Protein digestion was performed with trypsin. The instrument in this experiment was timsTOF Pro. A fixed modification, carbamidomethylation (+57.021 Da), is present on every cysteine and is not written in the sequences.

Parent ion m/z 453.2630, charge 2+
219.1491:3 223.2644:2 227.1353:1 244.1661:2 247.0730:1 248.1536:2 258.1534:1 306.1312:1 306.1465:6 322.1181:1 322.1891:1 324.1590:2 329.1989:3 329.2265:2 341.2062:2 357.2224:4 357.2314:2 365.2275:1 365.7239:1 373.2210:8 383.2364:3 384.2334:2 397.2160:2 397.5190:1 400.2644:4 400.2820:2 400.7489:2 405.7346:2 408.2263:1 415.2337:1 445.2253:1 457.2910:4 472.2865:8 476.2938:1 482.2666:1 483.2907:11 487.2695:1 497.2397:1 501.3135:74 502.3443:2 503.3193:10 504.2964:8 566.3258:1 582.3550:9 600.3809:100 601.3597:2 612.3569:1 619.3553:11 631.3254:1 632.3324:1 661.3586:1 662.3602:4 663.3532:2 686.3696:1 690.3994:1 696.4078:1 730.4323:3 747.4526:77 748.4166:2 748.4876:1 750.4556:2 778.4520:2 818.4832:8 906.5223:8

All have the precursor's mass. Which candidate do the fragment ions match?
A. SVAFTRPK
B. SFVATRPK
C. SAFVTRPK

Answer: C (SAFVTRPK).

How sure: 99%
Marked peaks: 227.1353 -> y2-NH3, 244.1661 -> y2, 258.1534 -> internal TR, 306.1465 -> b3, 357.2224 -> internal VTR, 365.2275 -> y6-H2O^2, 383.2364 -> y3-NH3, 400.2644 -> y3, 400.7489 -> y7-H2O^2, 501.3135 -> y4, 600.3809 -> y5, 662.3602 -> b6, 730.4323 -> y6-NH3, 747.4526 -> y6, 818.4832 -> y7